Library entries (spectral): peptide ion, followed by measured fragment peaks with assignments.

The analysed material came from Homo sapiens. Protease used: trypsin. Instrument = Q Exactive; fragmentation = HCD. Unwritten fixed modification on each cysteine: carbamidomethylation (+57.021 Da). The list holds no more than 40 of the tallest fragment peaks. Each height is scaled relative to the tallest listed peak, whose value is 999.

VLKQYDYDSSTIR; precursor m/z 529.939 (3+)
102.055 [172]
104.053 [177]
120.081 [201]
129.102 [871]
136.076 [874] = imm(Y)
147.113 [185]
171.113 [166]
173.092 [374]
175.119 [291] = y1
185.165 [494] = a2
199.180 [157]
215.139 [361] = internal-TI
219.149 [164]
227.175 [196]
243.134 [392]
286.176 [206]
287.180 [226]
298.212 [285]
308.161 [232]
309.164 [254]
326.171 [284]
327.174 [371]
389.252 [186] = y3
398.211 [397]
414.271 [254]
416.222 [374]
476.282 [422] = y4
535.251 [247] = internal-KQYD
563.314 [999] = y5
631.353 [203]
678.340 [698] = y6
688.326 [172] = y11(2+)
747.404 [188] = b6
760.393 [180]
798.409 [183]
813.339 [181]
841.404 [308] = y7
956.430 [165] = y8
1119.495 [306] = y9
1247.552 [170] = y10
Assignment confidence: very high, 99%

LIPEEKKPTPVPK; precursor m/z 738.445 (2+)
110.071 [15]
129.102 [90] = y1-18
147.112 [35] = y1
175.118 [15]
199.108 [24] = internal-PT
199.180 [195] = a2
226.155 [54] = y2-18
227.103 [54] = internal-PE
227.175 [53] = b2
240.134 [28]
244.165 [323] = y2
356.145 [57] = internal-PEE
440.285 [21] = y4
484.240 [53] = internal-PEEK
503.307 [17] = y9-18(2+)
503.780 [49]
512.311 [23] = y9(2+)
523.323 [14] = y5-18
552.306 [25]
561.313 [18]
567.828 [16] = y10-18(2+)
576.834 [18] = y10(2+)
607.347 [17]
612.333 [62] = internal-PEEKK
616.355 [48] = y11-18(2+)
625.359 [999] = y11(2+)
638.386 [94] = y6
674.392 [24]
681.905 [24] = y12(2+)
684.842 [20]
766.480 [70] = y7
808.457 [15]
810.433 [23]
894.574 [53] = y8
988.546 [36]
1006.553 [219]
1023.616 [70] = y9
1152.659 [33] = y10
1232.722 [46] = b11
1249.713 [296] = y11
Assignment confidence: very high, 99%

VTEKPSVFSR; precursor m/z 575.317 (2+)
102.055 [24] = imm(E)
110.071 [45]
128.107 [30]
129.102 [443]
136.076 [16]
147.113 [27]
173.128 [70] = a2
175.119 [40] = y1
183.113 [93] = b2-18
201.123 [64] = b2
213.087 [18] = internal-TE-18
231.098 [25] = internal-TE
240.134 [214] = internal-EK-18
244.165 [51]
258.145 [37] = internal-EK
266.124 [19]
284.160 [19] = internal-PSV
312.155 [56] = b3-18
341.218 [119]
346.689 [32] = y6(2+)
359.192 [25] = internal-TEK
370.688 [18]
409.219 [21] = y3
410.737 [81] = y7(2+)
466.253 [17] = y8-18(2+)
525.782 [90] = y9(2+)
566.310 [36] = p-18(2+)
595.319 [54] = y5
674.361 [28] = y6-18
675.345 [26] = y6-17
677.335 [26]
692.371 [999] = y6
695.344 [18]
740.367 [24]
790.419 [25]
808.429 [19]
820.466 [115] = y7
907.413 [19]
949.508 [148] = y8
1050.558 [34] = y9
Assignment confidence: very high, 99%

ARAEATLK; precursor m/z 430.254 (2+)
110.071 [165]
112.087 [45] = imm(R-17)
115.087 [51]
129.102 [865] = y1-18
130.086 [712] = y1-17
147.113 [889] = y1
175.119 [173]
197.092 [408]
199.180 [62]
207.076 [63]
209.103 [69]
211.119 [93] = b2-17
225.087 [168]
246.156 [61]
260.196 [188] = y2
277.656 [91]
291.653 [46] = b6-18(2+)
334.198 [76]
389.689 [102]
421.245 [149] = p-18(2+)
421.689 [61]
428.224 [179] = b4
489.278 [46]
499.261 [302] = b5
554.294 [49]
556.281 [252]
572.312 [293] = a6
582.298 [450] = b6-18
598.354 [119]
600.309 [999] = b6
632.358 [75] = y6
636.299 [111]
641.371 [122]
667.387 [60]
669.366 [151]
685.398 [759] = a7
695.382 [83] = b7-18
713.392 [484] = b7
730.416 [70]
731.404 [99]
Assignment confidence: very high, 99%